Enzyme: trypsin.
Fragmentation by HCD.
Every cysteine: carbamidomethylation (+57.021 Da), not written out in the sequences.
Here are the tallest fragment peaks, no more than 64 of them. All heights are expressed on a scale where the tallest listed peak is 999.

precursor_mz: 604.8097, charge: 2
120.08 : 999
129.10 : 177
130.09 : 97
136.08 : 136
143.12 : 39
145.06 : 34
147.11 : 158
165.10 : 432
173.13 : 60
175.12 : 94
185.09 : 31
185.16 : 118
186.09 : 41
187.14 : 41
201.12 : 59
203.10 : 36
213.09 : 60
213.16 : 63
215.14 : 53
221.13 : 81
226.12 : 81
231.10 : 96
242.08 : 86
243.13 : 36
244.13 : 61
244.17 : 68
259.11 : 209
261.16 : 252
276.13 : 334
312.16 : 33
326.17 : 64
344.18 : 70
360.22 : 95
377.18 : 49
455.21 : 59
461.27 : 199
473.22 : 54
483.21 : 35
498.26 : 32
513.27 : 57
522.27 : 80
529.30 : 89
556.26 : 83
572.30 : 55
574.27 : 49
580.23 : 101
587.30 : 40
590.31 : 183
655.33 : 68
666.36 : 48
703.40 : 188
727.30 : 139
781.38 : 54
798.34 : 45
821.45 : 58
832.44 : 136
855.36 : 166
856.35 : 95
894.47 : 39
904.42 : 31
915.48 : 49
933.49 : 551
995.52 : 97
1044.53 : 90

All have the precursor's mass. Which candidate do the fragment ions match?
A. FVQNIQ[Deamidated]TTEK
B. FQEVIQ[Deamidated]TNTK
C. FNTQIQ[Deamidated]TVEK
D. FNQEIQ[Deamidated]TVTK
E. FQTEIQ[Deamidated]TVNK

Answer: E
The b and y ion matches total 1 for A, 3 for B, 1 for C, 1 for D and 10 for E.

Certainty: 99%
Fragment ions: 120.08 is imm. F | 129.10 is y1-H2O | 130.09 is y1-NH3 | 147.11 is y1 | 173.13 is internal TV-CO | 201.12 is internal TV | 203.10 is internal TE-CO | 213.09 is internal TE-H2O | 215.14 is internal EI-CO | 231.10 is internal TE | 243.13 is internal EI | 244.13 is y2-NH3 | 259.11 is b2-NH3 | 261.16 is y2 | 276.13 is b2 | 326.17 is internal TEI-H2O | 344.18 is internal TEI | 360.22 is y3 | 377.18 is b3 | 461.27 is y4 | 473.22 is internal TEIQ[Deamidated] | 522.27 is y9-H2O²⁺ | 572.30 is y5-H2O | 590.31 is y5 | 703.40 is y6 | 832.44 is y7 | 915.48 is y8-H2O | 933.49 is y8 | 1044.53 is y9-NH3